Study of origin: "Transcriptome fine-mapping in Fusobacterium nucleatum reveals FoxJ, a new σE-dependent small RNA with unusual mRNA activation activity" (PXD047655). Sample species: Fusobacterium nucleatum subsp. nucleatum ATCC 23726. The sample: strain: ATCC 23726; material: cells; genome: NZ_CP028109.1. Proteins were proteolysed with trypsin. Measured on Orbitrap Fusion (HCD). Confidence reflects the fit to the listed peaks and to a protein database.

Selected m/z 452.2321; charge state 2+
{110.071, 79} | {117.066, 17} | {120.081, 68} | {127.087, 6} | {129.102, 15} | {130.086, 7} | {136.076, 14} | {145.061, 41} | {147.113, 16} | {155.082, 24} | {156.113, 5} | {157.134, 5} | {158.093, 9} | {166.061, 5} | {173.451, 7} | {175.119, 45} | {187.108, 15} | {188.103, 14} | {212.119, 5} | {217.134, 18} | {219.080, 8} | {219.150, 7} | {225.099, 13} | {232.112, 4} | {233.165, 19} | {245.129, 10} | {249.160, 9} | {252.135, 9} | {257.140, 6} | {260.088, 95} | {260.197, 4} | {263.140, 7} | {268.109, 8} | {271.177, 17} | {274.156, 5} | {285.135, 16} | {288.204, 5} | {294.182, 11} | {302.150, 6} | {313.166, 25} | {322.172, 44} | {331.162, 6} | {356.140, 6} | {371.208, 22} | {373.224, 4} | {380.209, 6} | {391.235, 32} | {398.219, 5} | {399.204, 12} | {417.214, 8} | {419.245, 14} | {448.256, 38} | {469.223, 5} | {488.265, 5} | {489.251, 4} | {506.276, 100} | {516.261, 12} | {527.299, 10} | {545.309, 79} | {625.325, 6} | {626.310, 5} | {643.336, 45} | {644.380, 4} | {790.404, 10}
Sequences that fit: {"SGDVPGPFK": "very strong, 99%"}
Chemical formula: C41H62N10O13; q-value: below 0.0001; Precursor neutral mass: 902.450 Da; Order not fixed by the main ion series: S1-G2
Fragment annotation: b3 (260.088), y5 (545.309), immonium F (120.081), b2 (145.061), y4 (448.256), y3 (391.235), a2 (117.066), y1 (147.113), y1-H2O (129.102), internal PGPF (399.204), y2 (294.182), internal PGP (252.135), y1-NH3 (130.086), y7 2+ (380.209), internal GPF (302.150), y3-H2O (373.224), y6 (644.380)